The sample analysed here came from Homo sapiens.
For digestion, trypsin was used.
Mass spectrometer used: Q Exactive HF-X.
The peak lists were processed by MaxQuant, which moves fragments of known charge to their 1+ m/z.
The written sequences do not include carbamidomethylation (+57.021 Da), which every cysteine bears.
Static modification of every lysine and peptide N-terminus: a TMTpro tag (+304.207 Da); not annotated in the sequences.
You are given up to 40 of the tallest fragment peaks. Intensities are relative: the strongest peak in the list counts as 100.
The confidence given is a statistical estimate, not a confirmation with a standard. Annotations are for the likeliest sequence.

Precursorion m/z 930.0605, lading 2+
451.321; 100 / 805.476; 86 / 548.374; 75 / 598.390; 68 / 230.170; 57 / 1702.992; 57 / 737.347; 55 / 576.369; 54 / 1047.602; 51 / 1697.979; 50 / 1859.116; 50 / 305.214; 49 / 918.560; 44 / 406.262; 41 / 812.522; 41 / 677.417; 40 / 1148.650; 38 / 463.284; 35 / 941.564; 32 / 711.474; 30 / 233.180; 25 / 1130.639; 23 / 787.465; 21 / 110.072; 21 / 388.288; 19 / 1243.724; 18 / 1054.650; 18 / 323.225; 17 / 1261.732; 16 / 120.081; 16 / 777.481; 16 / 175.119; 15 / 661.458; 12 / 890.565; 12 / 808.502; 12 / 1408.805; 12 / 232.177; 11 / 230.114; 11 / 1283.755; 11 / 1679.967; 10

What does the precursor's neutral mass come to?
First m/z − 1.00728, then × 2: 1858.106 Da.

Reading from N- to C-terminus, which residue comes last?
Lysine [K].

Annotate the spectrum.
451.321 -> y_1; 805.476 -> b_5; 548.374 -> a_3; 598.390 -> y_2; 576.369 -> b_3; 1047.602 -> b_7; 1859.116 -> prec; 305.214 -> intact tag; 918.560 -> b_6; 406.262 -> b_1; 812.522 -> y_4; 677.417 -> b_4; 1148.650 -> b_8; 463.284 -> b_2; 941.564 -> y_5; 711.474 -> y_3; 1130.639 -> b_8-H2O; 787.465 -> b_5-H2O; 1243.724 -> b_9-H2O; 1054.650 -> y_6; 1261.732 -> b_9; 120.081 -> imm(F); 777.481 -> a_5; 890.565 -> a_6; 1408.805 -> b_10; 230.114 -> int. TQ; 1283.755 -> y_8

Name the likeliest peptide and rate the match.
1) TGLTQIETLFK | very high, 99%

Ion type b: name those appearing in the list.
b1, b2, b3, b4, b5, b6, b7, b8, b9 and b10.

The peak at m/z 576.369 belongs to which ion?
What appears at m/z 576.369 is b_3, namely the first 3 residues (TGL), charge 1+.

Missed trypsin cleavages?
No missed sites.